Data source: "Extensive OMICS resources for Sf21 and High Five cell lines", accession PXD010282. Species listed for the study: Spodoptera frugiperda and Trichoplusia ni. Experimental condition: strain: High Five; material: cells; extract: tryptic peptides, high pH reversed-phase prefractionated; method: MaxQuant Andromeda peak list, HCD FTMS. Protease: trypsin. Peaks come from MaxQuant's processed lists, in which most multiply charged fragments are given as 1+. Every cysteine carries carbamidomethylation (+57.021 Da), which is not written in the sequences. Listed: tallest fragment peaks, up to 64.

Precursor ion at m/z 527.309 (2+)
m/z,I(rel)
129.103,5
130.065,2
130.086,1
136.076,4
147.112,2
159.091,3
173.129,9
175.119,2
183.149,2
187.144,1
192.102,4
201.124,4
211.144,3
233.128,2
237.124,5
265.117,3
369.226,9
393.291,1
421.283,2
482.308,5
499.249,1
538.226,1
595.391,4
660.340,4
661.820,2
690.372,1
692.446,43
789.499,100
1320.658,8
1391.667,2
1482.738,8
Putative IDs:
  YTPPLIPPR 99%
Modifications: none
Share of listed intensity explained: 75%
Cleavages seen: 6 of 8
Measured neutral mass: 1052.603 Da
Annotated peaks: 789.499 -> y7+ | 692.446 -> y6+ | 369.226 -> y3+ | 237.124 -> a2+ | 482.308 -> y4+ | 595.391 -> y5+ | 136.076 -> immonium Y | 265.117 -> b2+ | 211.144 -> int. PL | 175.119 -> y1+ | 183.149 -> int. PL-CO | 421.283 -> int. PPLI